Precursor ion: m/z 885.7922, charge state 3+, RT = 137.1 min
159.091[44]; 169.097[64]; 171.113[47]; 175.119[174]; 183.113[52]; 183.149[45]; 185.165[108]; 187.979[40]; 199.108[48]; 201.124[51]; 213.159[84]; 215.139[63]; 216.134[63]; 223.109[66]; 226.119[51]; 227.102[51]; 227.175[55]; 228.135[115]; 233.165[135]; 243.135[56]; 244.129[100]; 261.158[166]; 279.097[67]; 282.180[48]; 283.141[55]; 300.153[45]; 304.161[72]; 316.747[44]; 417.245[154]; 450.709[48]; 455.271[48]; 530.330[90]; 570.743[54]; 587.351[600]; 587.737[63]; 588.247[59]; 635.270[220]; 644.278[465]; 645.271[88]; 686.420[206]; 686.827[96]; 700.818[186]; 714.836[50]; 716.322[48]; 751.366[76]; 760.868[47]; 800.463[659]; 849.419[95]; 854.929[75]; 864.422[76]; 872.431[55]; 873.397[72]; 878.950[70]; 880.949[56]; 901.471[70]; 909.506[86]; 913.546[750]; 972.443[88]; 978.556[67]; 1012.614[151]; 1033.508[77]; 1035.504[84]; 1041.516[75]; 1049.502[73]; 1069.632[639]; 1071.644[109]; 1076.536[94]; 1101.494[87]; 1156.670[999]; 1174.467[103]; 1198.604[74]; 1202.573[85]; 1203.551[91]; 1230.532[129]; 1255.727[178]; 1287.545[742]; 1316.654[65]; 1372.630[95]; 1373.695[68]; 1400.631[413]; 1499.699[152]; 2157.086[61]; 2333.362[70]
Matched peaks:
y1 175.119
y2 304.161
y3 417.245
y4 530.330
y5 587.351
y6 686.420
y7 800.463
y8 913.546
y9 1012.614
y10 1069.632
y11 1156.670
y12 1255.727
b2 261.158
b9 972.443
b10 1101.494
b11 1230.532
b12 1287.545
b12++ 644.278
b13 1400.631
b13++ 700.818
b14 1499.699
b12-H2O++ 635.270
a2 233.165
a13 1372.630
GL internal 171.113
LV-CO internal 185.165
LV internal 213.159
IE-CO internal 215.139
VSG-H2O internal 226.119
II internal 227.175
LN internal 228.135
IE internal 243.135
VSG internal 244.129
EGL internal 300.153
Assignment: IFTGN(+0.98)SHDVEEGLVSGVLNVGIIER
Posterior probability: 0.90
PTMs: deamidation on N5
Monoisotopic mass: 2654.3552 Da
Error: -0.1 ppm
Explained intensity: 72%
Bonds covered: 17 of 24
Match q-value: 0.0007
Source protein: Transcriptional regulator (LysR family) (lysR1, O66882)
Location: 125-149
Taxon: Aquifex aeolicus
Measured neutral mass: 2654.355 Da

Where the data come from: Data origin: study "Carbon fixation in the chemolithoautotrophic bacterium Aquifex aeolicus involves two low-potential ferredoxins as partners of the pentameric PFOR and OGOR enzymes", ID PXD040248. This sample is of Aquifex aeolicus origin. Experimental condition: strain: VF5; material: cells; medium: SME mineral medium with H2/CO2 and thiosulfate; time: late exponential phase; extract: soluble fraction. Proteins were cut into peptides with trypsin. MS instrument: Q Exactive | fragmentation: HCD.